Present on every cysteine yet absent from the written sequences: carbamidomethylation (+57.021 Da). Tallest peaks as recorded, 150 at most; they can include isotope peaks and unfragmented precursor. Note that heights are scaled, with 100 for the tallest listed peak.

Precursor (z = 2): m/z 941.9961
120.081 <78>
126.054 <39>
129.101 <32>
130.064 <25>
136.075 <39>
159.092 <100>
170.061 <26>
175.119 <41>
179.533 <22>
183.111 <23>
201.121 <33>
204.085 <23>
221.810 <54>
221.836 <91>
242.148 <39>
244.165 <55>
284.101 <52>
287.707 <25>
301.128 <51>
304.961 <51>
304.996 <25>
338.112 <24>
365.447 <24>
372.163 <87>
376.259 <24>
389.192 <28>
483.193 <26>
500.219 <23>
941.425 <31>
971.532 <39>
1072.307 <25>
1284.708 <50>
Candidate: WNAQVAEIAEELATLPK
Conf.: highly likely, 90%
Close rivals: none
Mods: none
Chemical formula: C85H135N21O27
Theoretical neutral mass: 1881.9836 Da
Error: -3.2 ppm
Intensity explained: 39%
Bonds covered: 6 of 16
Protein: Cytoplasmic dynein 2 heavy chain 1 (Dync2h1, Q45VK7)
Organism: Mus musculus
Observed mass: 1881.978 Da
Residues whose order the peaks leave open: W1-N2, A6-I8, A9-L15, P16-K17
Fragment matches: 129.101 y1-H2O+ | 159.092 immonium W | 244.165 y2+ | 284.101 b2-NH3+ | 301.128 b2+ | 372.163 b3+ | 483.193 b4-NH3+ | 500.219 b4+ | 971.532 y9+ | 1284.708 y12+

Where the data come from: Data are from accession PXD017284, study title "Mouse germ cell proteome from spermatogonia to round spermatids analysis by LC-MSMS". The sample is from Mus musculus. Experimental condition: material: male germ cells; fraction: fraction 3. Protease for the digest: trypsin. Tandem mass spectra were obtained on Q Exactive HF by means of HCD fragmentation.